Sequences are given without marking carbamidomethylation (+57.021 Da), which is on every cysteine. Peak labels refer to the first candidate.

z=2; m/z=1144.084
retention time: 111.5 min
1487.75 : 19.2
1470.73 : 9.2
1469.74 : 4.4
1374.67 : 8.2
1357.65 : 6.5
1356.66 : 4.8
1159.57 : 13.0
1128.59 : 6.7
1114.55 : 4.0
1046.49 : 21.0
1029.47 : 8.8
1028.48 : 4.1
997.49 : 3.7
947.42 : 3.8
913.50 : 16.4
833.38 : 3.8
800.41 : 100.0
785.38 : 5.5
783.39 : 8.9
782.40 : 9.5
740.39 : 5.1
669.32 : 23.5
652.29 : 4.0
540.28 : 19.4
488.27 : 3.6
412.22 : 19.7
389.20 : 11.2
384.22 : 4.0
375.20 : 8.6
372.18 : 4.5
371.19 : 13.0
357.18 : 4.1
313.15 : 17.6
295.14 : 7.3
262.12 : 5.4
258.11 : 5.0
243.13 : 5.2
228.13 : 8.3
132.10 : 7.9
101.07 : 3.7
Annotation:
101.07 → imm. Q
132.10 → y1
228.13 → internal QV
243.13 → y2-H2O
258.11 → internal QE
262.12 → b2
295.14 → internal PSQ-H2O
313.15 → internal PSQ
357.18 → internal VQE
371.19 → y3-H2O
372.18 → y3-NH3
375.20 → b3
389.20 → y3
412.22 → internal PSQV
488.27 → y4
540.28 → internal PSQVQ
669.32 → internal PSQVQE
782.40 → y7-H2O
783.39 → y7-NH3
800.41 → y7
833.38 → b8
913.50 → y8
947.42 → b9
1028.48 → b10-H2O
1029.47 → b10-NH3
1046.49 → b10
1128.59 → y10
1159.57 → b11
1356.66 → b13-H2O
1357.65 → b13-NH3
1374.67 → b13
1469.74 → b14-H2O
1470.73 → b14-NH3
1487.75 → b14
Interpretation: NFLAGSQDNVISQIPSQVQEL, high, 99%
Chemical formula: C99H159N27O35; Intensity explained: 94%; Observed mass: 2286.153 Da; Order taken from the database: N1-F2, A4-D8, S12-Q13, P15-Q17, Q19-E20

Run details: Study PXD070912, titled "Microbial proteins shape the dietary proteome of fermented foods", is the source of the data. Experimental condition: material: tempeh; extract: SDS lysate, S-Trap tryptic peptides. The digestion used trypsin. Note that the data were acquired on Orbitrap Exploris 480 with HCD fragmentation.